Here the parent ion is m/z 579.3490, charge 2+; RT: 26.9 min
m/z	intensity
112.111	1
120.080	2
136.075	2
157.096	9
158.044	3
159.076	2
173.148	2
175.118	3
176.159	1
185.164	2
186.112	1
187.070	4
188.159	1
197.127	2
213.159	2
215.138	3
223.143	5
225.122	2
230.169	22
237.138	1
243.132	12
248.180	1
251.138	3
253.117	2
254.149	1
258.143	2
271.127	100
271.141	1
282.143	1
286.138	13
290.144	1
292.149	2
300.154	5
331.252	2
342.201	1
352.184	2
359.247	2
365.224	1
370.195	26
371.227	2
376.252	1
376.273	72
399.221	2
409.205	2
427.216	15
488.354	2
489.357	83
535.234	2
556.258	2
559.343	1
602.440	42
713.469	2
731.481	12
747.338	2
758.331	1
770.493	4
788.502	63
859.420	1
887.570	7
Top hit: (+42.01)-DLVGEILK(+229.16) [0.70]
Precursor neutral mass: 1156.683 Da
Annotation: b2+ 271.13, y2+ 489.36, y1+ 376.27, y5+ 788.50, y3+ 602.44, b3+ 370.20, intact tag 230.17, b4+ 427.22, int. VGE 286.14, a2+ 243.13, y4+ 731.48, int. VG 157.10, y6+ 887.57, int. GEI 300.15, int. GE 187.07, y5-H2O+ 770.49, b1+ 158.04, int. LV-CO 185.16, y4-H2O+ 713.47, b3-H2O+ 352.18, y1-NH3+ 359.25, int. GE-CO 159.08, a4+ 399.22, b4-H2O+ 409.21, b2-H2O+ 253.12, b5+ 556.26, int. LV 213.16, int. GEI-H2O 282.14, a3+ 342.20

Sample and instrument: Protein cleavage by trypsin. Tandem mass spectra were obtained by HCD.